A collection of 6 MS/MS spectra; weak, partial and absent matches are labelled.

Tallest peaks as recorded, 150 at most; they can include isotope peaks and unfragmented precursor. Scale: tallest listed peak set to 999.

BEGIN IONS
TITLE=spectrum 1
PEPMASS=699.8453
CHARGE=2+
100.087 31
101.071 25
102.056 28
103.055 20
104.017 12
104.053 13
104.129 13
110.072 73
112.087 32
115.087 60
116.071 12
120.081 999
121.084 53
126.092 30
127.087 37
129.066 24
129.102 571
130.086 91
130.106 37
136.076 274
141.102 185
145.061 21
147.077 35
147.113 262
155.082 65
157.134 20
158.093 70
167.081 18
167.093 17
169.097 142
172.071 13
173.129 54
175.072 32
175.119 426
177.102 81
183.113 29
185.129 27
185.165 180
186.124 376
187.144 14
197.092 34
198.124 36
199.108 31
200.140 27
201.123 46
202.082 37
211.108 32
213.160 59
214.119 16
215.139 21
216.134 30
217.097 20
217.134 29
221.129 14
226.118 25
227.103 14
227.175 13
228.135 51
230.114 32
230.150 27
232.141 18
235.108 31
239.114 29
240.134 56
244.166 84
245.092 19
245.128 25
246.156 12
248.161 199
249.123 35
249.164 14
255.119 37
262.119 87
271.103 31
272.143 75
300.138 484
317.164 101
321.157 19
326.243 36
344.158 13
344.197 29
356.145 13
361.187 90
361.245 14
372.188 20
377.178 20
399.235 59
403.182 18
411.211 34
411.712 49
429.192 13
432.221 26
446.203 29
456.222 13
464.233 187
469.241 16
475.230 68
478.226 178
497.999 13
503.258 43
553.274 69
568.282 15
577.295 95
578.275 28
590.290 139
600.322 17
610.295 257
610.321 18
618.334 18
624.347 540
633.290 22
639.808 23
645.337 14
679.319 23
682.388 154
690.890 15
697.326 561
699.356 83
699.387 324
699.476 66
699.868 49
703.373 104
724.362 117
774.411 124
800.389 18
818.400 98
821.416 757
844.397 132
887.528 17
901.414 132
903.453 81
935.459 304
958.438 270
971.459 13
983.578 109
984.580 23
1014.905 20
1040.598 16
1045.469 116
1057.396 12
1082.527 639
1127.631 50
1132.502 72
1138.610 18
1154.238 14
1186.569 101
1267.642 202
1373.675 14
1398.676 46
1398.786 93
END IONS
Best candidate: MK(+57.02)FNPFVTSDR
Assignment confidence: likely, 75%
Neutral mass: 1397.676 Da
Assignments:
Imm-M: 104.053
Imm-R-NH3: 112.087
Imm-F: 120.081
Imm-F M+1: 121.084
y1-NH3: 158.093
y1: 175.119
b2-NH3: 300.138
b2: 317.164
int(PFV): 344.197
y3: 377.178
int(VTSD): 403.182
y7++: 411.211
b3: 464.233
y4: 478.226
y5: 577.295
b4: 578.275
y6: 724.362
y7: 821.416
b7-H2O: 903.453
y8: 935.459
y9: 1082.527
y10: 1267.642
p: 1398.676

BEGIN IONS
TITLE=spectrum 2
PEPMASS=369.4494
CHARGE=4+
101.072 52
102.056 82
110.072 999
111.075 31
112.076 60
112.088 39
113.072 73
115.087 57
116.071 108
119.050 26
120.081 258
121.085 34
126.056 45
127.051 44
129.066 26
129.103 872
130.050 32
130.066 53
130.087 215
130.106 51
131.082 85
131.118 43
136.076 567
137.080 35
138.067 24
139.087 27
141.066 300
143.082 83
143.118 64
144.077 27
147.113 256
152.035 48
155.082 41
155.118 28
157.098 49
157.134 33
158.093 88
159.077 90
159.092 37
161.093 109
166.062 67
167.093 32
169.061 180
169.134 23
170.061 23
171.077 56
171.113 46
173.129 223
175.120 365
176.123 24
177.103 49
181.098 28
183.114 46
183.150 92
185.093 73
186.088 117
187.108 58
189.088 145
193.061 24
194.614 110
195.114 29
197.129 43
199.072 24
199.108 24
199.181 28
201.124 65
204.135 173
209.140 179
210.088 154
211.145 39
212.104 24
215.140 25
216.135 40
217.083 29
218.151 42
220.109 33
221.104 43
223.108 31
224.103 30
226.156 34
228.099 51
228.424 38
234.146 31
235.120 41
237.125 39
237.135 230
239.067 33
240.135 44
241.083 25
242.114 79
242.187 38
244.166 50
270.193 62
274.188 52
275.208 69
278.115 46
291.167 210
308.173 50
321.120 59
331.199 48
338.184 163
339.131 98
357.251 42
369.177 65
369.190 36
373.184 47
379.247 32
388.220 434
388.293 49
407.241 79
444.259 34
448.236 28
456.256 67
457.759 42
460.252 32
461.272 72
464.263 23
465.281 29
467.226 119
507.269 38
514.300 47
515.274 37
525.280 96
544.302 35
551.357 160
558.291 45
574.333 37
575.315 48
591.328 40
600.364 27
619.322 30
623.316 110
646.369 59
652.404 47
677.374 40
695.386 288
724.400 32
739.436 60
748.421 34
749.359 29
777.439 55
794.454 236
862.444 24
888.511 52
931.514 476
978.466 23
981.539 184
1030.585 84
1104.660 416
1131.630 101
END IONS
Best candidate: no confident match
Neutral mass: 1473.768 Da

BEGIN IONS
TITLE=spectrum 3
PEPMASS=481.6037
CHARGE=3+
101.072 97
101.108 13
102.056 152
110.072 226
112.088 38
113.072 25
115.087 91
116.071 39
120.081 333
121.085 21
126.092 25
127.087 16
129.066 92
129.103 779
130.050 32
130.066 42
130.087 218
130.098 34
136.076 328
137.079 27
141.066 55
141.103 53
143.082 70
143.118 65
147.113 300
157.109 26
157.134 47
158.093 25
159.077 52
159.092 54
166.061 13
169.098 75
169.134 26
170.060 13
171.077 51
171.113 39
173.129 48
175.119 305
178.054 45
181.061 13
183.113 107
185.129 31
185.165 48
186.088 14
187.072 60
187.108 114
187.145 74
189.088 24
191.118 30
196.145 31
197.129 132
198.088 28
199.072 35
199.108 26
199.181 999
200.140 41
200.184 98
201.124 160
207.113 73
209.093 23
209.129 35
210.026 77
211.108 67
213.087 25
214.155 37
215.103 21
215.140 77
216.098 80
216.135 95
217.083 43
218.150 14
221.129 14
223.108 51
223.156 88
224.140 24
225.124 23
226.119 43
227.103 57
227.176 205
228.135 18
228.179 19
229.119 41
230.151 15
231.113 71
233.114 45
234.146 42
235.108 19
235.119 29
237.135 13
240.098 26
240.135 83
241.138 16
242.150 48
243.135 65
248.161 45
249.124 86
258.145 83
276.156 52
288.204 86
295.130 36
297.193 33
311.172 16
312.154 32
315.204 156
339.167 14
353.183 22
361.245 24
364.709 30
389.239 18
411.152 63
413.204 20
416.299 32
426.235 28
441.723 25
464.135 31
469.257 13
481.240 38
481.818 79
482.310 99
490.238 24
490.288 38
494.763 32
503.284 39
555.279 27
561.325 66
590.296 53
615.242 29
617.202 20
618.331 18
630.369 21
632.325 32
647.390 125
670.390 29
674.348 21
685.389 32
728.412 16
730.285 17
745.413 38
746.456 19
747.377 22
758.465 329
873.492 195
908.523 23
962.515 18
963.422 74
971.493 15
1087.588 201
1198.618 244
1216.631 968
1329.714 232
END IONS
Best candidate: LIEVDDE(+57.02)RKLR
Assignment confidence: likely, 65%
Alternatives: LIEVDDERK(+57.02)LR, long shot, 5%
The doubt is over which residue is modified.
Neutral mass: 1441.789 Da
Assignments, assuming the first:
Imm-K: 101.108
Imm-E: 102.056
Imm-R-NH3: 112.088
y1-H2O: 157.109
y1-NH3: 158.093
y1: 175.119
a2: 199.181
y3-NH3++: 200.140
a2 M+1: 200.184
b2: 227.176
b2 M+1: 228.179
y2: 288.204
y3: 416.299
y7++: 494.763
y5: 758.465
y6: 873.492
y7-NH3: 971.493
y8: 1087.588
y9-H2O: 1198.618
y9: 1216.631
y10: 1329.714

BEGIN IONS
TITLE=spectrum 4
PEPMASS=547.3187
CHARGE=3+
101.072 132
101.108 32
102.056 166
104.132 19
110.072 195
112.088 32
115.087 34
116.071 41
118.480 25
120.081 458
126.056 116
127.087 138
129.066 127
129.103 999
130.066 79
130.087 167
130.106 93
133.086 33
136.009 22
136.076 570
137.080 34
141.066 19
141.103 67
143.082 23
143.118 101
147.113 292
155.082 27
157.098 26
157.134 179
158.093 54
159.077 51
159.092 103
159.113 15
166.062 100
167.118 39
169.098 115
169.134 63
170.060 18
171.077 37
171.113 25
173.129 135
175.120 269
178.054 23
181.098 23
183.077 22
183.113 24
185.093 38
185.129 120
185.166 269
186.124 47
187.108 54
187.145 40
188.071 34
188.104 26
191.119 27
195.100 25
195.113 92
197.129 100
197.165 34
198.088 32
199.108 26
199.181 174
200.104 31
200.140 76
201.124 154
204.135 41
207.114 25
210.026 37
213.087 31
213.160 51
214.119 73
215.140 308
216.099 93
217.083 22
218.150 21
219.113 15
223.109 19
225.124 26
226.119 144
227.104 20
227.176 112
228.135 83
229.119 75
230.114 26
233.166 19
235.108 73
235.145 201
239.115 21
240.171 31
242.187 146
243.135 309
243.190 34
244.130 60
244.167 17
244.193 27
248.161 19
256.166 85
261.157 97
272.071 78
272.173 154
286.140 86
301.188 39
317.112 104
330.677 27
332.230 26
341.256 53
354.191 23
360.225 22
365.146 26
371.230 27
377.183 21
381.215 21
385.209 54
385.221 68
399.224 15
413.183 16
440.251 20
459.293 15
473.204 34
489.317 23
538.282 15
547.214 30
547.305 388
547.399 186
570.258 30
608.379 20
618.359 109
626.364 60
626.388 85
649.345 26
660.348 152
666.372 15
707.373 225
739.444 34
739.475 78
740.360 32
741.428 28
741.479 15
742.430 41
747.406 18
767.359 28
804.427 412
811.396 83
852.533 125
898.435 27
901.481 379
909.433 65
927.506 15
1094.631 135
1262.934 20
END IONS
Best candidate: LKVLDGIPPPYDK(+57.02)K
Assignment confidence: likely, 70%
Neutral mass: 1638.934 Da
Assignments:
Imm-K: 101.108
y1-H2O: 129.103
y1-NH3: 130.087
y1-H2O M+1: 130.106
Imm-Y: 136.076
Imm-Y M+1: 137.080
y1: 147.113
b2: 242.187
b2 M+1: 243.190
int(LDG): 286.140
y2: 332.230
b3: 341.256
y5++: 354.191
int(VLDG): 385.209
int(LDGI): 399.224
int(PPYD): 473.204
int(PPPYD): 570.258
b6-H2O: 608.379
b6: 626.388
y5: 707.373
b7: 739.475
y6: 804.427
y7: 901.481

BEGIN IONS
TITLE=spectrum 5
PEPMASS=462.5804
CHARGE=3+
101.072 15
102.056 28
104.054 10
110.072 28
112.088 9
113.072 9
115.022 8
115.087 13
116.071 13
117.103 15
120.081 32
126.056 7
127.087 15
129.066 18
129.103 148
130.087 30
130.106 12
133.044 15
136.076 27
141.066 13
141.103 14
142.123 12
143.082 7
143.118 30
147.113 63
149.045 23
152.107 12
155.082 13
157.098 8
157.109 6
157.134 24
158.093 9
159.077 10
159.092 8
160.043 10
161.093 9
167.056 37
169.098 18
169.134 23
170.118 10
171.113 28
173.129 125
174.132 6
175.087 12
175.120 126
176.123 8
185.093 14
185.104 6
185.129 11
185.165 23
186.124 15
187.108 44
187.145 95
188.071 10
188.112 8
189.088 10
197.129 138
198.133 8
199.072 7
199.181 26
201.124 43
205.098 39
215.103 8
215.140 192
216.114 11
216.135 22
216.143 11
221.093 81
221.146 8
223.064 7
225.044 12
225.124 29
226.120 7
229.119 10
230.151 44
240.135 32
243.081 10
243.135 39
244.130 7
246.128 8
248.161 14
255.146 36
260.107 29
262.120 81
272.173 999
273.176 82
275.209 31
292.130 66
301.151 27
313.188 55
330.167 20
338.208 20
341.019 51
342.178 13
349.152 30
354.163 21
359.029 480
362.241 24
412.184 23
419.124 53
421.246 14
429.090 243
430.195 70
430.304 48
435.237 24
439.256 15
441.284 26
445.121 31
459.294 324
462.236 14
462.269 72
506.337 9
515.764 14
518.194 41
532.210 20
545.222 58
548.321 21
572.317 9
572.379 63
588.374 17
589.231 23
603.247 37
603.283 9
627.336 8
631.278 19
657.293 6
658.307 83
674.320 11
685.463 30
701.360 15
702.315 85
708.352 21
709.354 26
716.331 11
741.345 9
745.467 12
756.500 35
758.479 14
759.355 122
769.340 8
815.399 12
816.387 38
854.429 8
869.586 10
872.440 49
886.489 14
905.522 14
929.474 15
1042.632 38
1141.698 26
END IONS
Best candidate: ELLTLDEK(+57.02)DPR
Assignment confidence: long shot, 25%
Alternatives: ELLTLDEKD(+57.02)PR, long shot, 25%; ELLTLDE(+57.02)KDPR, long shot, 25%
The doubt is over which residue is modified.
Neutral mass: 1384.719 Da
Assignments, assuming the first:
a1: 102.056
Imm-R-NH3: 112.088
y1-H2O: 157.109
y1-NH3: 158.093
y1: 175.120
y1 M+1: 176.123
a2: 215.140
a2 M+1: 216.143
b2-H2O: 225.124
b2: 243.135
y2-NH3: 255.146
y2: 272.173
y2 M+1: 273.176
int(TLD): 330.167
b3-H2O: 338.208
y5-H2O++: 342.178
int(DEK(+57.02)-H2O): 412.184
int(DEK(+57.02)): 430.195
b4-H2O: 439.256
y8++: 515.764
int(DEK(+57.02)D): 545.222
y4: 572.317
y5: 701.360
y6: 816.387
y7: 929.474

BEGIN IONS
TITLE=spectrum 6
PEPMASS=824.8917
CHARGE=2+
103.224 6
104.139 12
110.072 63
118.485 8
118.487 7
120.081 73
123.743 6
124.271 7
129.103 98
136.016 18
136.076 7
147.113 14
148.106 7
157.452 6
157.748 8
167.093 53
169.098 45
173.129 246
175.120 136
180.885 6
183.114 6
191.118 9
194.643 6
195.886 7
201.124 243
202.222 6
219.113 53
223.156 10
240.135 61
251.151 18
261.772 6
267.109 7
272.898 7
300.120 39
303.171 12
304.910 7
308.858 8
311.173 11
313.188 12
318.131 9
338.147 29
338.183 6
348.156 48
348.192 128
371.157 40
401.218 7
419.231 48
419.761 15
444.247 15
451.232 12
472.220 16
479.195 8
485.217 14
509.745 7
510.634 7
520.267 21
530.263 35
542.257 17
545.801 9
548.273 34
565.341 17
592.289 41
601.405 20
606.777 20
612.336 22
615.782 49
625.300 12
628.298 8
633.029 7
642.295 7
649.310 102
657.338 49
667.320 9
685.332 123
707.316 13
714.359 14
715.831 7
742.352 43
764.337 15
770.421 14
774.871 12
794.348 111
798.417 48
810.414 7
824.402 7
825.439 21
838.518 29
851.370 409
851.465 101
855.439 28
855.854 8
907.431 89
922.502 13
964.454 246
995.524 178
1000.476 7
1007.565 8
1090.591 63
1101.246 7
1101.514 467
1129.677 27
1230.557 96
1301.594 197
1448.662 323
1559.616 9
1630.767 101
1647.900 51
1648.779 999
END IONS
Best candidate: TVFAEHISDEC(+57.02)K(+57.02)R
Assignment confidence: likely, 65%
Neutral mass: 1647.769 Da
Assignments:
Imm-H: 110.072
Imm-F: 120.081
a2: 173.129
y1: 175.120
b2-H2O: 183.114
int(FA-CO): 191.118
b2: 201.124
int(FA): 219.113
int(HI-CO): 223.156
int(HI): 251.151
int(EH): 267.109
int(AEH): 338.147
int(HIS): 338.183
int(FAE): 348.156
b3: 348.192
b4-H2O: 401.218
b4: 419.231
int(AEHI): 451.232
int(FAEH): 485.217
y3: 520.267
b5-H2O: 530.263
y8-H2O++: 542.257
b5: 548.273
y9-H2O++: 606.777
y9++: 615.782
y10-H2O++: 642.295
y4: 649.310
a6: 657.338
b6-H2O: 667.320
b6: 685.332
y11-H2O++: 715.831
y5: 764.337
a7: 770.421
b7: 798.417
y6: 851.370
y7: 964.454
b9: 1000.476
y8: 1101.514
y9: 1230.557
y10: 1301.594
y11: 1448.662
p: 1648.779

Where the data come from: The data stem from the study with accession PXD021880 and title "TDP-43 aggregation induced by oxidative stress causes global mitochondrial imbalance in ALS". Derived from Mus musculus. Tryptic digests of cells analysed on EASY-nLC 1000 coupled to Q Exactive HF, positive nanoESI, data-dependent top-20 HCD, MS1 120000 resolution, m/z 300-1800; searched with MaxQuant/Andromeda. The sample was digested using trypsin. Tandem mass spectra were obtained on Q Exactive HF. Where isotope peaks gave a fragment's charge, it was converted to its singly charged m/z.